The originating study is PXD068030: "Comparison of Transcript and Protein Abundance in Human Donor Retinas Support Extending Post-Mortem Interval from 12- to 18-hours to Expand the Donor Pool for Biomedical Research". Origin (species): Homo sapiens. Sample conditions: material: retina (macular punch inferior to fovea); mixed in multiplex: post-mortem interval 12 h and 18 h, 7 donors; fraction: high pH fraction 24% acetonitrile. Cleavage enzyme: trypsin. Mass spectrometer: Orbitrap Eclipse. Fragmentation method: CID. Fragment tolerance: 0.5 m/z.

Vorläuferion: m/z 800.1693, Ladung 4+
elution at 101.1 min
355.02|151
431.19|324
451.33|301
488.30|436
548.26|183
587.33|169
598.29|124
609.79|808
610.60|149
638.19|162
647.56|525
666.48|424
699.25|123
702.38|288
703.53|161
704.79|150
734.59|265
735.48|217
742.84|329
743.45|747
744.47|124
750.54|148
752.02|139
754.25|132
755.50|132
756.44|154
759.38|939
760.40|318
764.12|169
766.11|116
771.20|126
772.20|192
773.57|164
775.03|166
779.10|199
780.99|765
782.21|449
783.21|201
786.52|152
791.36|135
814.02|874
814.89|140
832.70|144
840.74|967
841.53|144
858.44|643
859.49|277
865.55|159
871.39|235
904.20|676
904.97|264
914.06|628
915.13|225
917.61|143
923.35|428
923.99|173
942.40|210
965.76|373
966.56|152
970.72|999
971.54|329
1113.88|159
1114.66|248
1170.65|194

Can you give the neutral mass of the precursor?
3196.648 Da, where the mass equals 4 times (m/z − 1.00728).

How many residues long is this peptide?
29 amino acid residues.

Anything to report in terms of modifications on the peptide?
Yes. Modification(s): a TMTpro tag on the N-terminus and oxidation on M15.

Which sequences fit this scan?
[TMTpro]-SALQAIGVEAHQAVM[Oxidation]IGDDIVGDVGGAQR (0.99)

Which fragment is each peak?
y4+ 431.19; y5+ 488.30; y6+ 587.33; y7+ 702.38; y7+ M+1 703.53; b12++ 755.50; y8+ 759.38; y8+ M+1 760.40; b14++ 840.74; y9+ 858.44; y9+ M+1 859.49; b15++ 914.06; a7+ 917.61; b16++ 970.72; y10+ 971.54; b20++ 1170.65

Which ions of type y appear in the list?
y4, y5, y6, y7, y8, y9 and y10.

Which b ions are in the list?
b12, b14, b15, b16 and b20.

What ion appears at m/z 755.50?
mz=755.50; ion=b12++; description=the first 12 residues (SALQAIGVEAHQ), charge 2+